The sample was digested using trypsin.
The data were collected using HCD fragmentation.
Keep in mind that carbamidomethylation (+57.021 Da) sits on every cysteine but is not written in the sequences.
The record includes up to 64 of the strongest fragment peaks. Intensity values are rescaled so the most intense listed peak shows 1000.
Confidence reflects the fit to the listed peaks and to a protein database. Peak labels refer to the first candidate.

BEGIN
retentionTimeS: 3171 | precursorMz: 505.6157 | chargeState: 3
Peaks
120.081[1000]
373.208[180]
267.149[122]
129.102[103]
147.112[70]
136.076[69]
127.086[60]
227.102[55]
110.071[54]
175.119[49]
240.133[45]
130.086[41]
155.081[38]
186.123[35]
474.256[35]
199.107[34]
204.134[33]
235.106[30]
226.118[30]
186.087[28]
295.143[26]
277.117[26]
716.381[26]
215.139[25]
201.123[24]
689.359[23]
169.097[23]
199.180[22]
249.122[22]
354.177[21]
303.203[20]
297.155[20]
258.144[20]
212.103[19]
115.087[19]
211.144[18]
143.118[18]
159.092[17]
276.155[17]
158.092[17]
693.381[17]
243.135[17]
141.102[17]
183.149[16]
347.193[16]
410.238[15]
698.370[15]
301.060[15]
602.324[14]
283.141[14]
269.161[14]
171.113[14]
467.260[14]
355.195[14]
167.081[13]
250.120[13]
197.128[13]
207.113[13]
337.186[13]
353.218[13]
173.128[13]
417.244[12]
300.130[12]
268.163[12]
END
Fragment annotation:
- y1, 147.112
- y2, 204.134
- y3, 303.203
- y4, 417.244
- y6, 602.324
- y7, 689.359
- b2, 155.081
- b3, 226.118
- b4, 297.155
- b5, 410.238
- y1-H2O, 129.102
- y1-NH3, 130.086
- y2-H2O, 186.123
- a2, 127.086
- a4, 269.161
- internal PA-CO, 141.102
- internal GI-CO, 143.118
- internal GQ-CO, 158.092
- internal PA, 169.097
- internal GI, 171.113
- internal GQ, 186.087
- internal FS-CO, 207.113
- internal FS, 235.106
- internal PAA, 240.133
- internal GQN, 300.130
- internal PAAL, 353.218
- immonium F, 120.081
Peptide call: GPAALVGIFSGQNVGK
Chance of being right: 0.75
Runners-up: GPAALVGLFSGQNVGK, 0.25
Measured neutral mass: 1513.825 Da